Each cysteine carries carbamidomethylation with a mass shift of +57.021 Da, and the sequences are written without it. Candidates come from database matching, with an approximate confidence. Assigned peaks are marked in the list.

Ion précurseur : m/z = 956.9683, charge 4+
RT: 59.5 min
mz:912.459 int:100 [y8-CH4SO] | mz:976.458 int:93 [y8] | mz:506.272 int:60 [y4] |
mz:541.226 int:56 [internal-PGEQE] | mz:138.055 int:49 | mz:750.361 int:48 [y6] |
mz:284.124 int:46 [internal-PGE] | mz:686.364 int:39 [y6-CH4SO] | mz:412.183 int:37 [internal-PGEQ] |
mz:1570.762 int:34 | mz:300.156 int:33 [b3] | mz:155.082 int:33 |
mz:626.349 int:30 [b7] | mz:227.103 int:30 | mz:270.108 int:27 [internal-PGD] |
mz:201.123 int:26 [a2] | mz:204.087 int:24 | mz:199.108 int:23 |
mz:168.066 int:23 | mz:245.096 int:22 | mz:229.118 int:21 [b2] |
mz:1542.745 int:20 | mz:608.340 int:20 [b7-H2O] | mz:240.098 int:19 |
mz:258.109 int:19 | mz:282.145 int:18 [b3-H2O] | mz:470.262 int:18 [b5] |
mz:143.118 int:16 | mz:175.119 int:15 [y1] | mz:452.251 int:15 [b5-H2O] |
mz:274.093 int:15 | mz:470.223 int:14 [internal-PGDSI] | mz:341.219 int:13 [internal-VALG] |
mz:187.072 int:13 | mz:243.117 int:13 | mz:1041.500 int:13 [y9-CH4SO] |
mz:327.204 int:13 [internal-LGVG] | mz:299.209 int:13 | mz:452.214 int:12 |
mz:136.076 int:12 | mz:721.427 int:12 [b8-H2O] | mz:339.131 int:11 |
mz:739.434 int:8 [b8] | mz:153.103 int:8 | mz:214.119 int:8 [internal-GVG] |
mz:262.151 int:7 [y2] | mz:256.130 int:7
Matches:
1) EVALGVGIPGDSIVTLADRGECVPGEQEPEPM[Oxidation]PFSR (90%)
PTMs: oxidation on M32
Elemental formula: C164H262N44O57S2
Error: +1.2 ppm
Explained intensity: 66%
Bond coverage: 10 of 35
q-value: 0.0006
Source protein: Protein AMBP (AMBP, A0A5F5PEG5)
Location: 167-202
Precursor neutral mass: 3823.844 Da
Residues whose order the peaks leave open: E1-V2, L4-G5, V6-G7, P9-E28, P29-E30, P31-M32, P33-F34

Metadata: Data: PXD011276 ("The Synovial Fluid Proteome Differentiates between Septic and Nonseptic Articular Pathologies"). The origin of the sample is Equus caballus. Recorded for this sample: material: synovial fluid; health: osteochondrosis; extract: ProteoMiner low-abundance protein enrichment, on-bead tryptic digest. The digesting enzyme was trypsin. MS used: Q Exactive.